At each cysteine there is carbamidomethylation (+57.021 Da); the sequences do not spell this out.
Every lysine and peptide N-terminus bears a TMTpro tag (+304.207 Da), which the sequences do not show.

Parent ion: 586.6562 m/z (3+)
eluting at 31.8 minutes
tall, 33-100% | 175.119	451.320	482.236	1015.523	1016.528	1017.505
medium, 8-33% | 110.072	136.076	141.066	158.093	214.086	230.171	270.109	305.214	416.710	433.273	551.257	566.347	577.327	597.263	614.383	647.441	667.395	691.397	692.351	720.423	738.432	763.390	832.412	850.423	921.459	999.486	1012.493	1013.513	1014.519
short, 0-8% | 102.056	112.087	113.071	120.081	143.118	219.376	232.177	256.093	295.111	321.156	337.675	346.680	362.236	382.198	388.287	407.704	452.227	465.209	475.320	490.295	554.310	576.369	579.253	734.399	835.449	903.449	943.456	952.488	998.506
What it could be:
  QGSDASAVATDK (secure)
Chemical formula: C61[13C]14H126N16[15N]4O27
Intensity explained: 28%
Matched peaks: 305.214 -> cleaved tag, 433.273 -> b(1)+, 451.320 -> y(1)+, 490.295 -> b(2)+, 566.347 -> y(2)+, 577.327 -> b(3)+, 667.395 -> y(3)+, 692.351 -> b(4)+, 720.423 -> y(4)-H2O+, 738.432 -> y(4)+, 763.390 -> b(5)+, 832.412 -> b(6)-H2O+, 850.423 -> b(6)+, 903.449 -> b(7)-H2O+, 921.459 -> b(7)+

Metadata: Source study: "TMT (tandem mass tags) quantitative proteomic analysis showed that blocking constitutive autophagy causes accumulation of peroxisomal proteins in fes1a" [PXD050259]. Taxonomy: Arabidopsis thaliana. Peptides were produced with trypsin as the protease. The instrument in this experiment was Q Exactive HF; ions were fragmented by HCD.